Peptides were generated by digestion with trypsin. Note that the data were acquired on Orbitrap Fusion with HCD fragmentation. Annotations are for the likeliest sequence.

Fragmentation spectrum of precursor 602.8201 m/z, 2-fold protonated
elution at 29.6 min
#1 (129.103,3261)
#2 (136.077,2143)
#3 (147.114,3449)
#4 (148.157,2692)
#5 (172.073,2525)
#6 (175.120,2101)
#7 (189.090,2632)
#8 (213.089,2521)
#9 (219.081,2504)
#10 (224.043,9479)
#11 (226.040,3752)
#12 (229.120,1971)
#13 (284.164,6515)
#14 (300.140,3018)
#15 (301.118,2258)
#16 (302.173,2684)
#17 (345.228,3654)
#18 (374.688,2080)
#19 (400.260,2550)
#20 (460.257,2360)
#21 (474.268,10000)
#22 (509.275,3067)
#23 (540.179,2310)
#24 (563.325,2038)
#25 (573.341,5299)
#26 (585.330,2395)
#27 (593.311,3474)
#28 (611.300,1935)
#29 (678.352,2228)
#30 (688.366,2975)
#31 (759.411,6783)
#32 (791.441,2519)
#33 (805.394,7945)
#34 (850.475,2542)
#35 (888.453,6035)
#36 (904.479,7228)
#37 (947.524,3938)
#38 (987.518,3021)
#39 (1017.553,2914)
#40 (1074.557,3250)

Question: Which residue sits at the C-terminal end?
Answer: The residue is lysine (K).

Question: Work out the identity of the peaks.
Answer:
* 129.10 = y1-H2O
* 136.08 = imm Y
* 147.11 = y1
* 172.07 = b2
* 301.12 = b3
* 400.26 = y4
* 509.28 = b5-H2O
* 563.33 = y5
* 678.35 = y6
* 791.44 = y7

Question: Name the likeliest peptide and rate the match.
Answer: NGELIDYGPVK
ID confidence: confident

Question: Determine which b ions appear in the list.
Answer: b2 and b3.

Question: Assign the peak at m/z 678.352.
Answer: Peak at m/z 678.352, assigned y6: the last 6 residues (DYGPVK), charge 1+.